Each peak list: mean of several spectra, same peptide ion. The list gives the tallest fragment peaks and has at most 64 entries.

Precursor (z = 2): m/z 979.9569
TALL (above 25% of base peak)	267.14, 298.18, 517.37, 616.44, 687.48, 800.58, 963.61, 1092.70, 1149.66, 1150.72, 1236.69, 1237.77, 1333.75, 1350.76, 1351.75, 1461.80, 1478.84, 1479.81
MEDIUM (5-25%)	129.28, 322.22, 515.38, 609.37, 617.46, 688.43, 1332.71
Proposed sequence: MYWQNSGEYLAVQVDR
How sure: confident
Runners-up: n/a
Mods: none | Backbone bonds with an ion: 10 of 15 | Residues whose order the peaks leave open: M1-W3, Q13-R16
Explained peaks: a2 (267.14) | y4 (517.37) | b4 (609.37) | y5 (616.44) | y5 13C (617.46) | y6 (687.48) | y6 13C (688.43) | y7 (800.58) | y8 (963.61) | y9 (1092.70) | y10 (1149.66) | y10 13C (1150.72) | y11 (1236.69) | y11 13C (1237.77) | y12-H2O (1332.71) | y12-NH3 (1333.75) | y12 (1350.76) | y12 13C (1351.75) | y13-NH3 (1461.80) | y13 (1478.84) | y13 13C (1479.81)

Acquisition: The sample material stems from Zea mays. Spectra were acquired by HCD fragmentation. Low-resolution MS/MS; allow 0.5 m/z on fragment masses.